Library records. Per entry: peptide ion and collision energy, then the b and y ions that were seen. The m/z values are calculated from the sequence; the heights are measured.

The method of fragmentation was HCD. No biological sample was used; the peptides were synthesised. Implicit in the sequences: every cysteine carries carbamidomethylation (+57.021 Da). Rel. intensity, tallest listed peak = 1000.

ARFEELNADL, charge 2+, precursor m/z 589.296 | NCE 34
633.299,1000 <b5>;
860.426,799 <b7>;
1046.490,676 <b9>;
746.383,567 <b6>;
132.102,380 <y1>;
247.129,372 <y2>;
931.463,247 <b8>;
504.257,230 <b4>;
466.235,113 <b8 2+>;
373.695,34 <b6 2+>;
318.166,26 <y3>;
430.717,25 <b7 2+>;
375.214,22 <b3>;
317.153,21 <b5 2+>

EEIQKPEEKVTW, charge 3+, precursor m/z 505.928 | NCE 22
508.774,1000 <y8 2+>;
572.803,892 <y9 2+>;
629.346,631 <y10 2+>;
205.097,287 <y1>;
444.727,153 <y7 2+>;
888.446,139 <y7>;
306.145,109 <y2>;
259.092,75 <b2>;
662.351,54 <y5>;
693.867,52 <y11 2+>

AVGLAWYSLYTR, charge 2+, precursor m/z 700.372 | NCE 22
988.489,1000 <y7>;
1059.526,967 <y8>;
802.409,848 <y6>;
412.255,612 <b5>;
639.346,555 <y5>;
341.218,528 <b4>;
228.134,451 <b3>;
598.335,351 <b6>;
1229.631,341 <y10>;
171.113,303 <b2>;
439.230,233 <y3>;
615.319,197 <y10 2+>;
761.398,145 <b7>;
276.167,138 <y2>;
552.314,131 <y4>;
530.267,55 <y8 2+>;
664.854,54 <y11 2+>;
1172.610,48 <y9>;
494.748,43 <y7 2+>;
961.514,38 <b9>;
586.809,34 <y9 2+>;
848.430,34 <b8>;
1124.578,18 <b10>;
1225.625,7 <b11>

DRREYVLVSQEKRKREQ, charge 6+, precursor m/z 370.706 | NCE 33
594.826,1000 <y9 2+>;
279.143,675 <b4 2+>;
360.675,627 <b5 2+>;
410.209,484 <b6 2+>;
551.310,205 <y8 2+>;
396.886,186 <y9 3+>;
487.281,177 <y7 2+>;
466.751,141 <b7 2+>;
422.759,133 <y6 2+>;
644.360,120 <y10 2+>;
214.622,102 <b3 2+>;
429.909,85 <y10 3+>;
147.076,50 <y1>;
560.315,34 <y4>;
720.342,22 <b5>;
432.220,14 <y3>;
819.411,14 <b6>;
373.537,12 <b9 3+>;
428.236,9 <b3>;
272.135,9 <b2>